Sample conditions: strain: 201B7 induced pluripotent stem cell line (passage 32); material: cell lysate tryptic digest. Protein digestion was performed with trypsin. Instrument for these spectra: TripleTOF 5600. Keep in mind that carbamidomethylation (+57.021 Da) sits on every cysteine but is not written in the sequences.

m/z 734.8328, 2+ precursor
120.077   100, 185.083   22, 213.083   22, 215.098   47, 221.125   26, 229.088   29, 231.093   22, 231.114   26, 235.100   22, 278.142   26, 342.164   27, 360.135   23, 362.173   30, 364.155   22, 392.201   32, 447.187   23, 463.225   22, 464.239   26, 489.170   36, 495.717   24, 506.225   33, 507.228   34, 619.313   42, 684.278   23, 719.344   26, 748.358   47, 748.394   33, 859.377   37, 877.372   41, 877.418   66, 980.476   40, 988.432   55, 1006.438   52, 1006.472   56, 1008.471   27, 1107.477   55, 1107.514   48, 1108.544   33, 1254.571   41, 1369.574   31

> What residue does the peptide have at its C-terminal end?
K, that is, lysine.

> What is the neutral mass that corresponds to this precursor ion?
From (m/z − 1.00728) × 2 we get 1467.651 Da.

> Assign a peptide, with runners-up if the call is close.
VDFTEEEINNMK (prob. 99%)

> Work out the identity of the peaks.
360.135 NNM internal; 362.173 b3; 364.155 DFT internal; 392.201 y3; 463.225 b4; 619.313 y5; 748.358 y6; 877.418 y7; 988.432 y8-H2O; 1006.438 y8; 1107.514 y9; 1254.571 y10; 1369.574 y11

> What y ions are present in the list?
y3, y5, y6, y7, y8, y9, y10 and y11.

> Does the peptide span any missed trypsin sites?
No missed cleavages.

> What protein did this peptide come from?
Ras GTPase-activating-like protein IQGAP1 (IQGAP1, P46940), residues 175 to 186.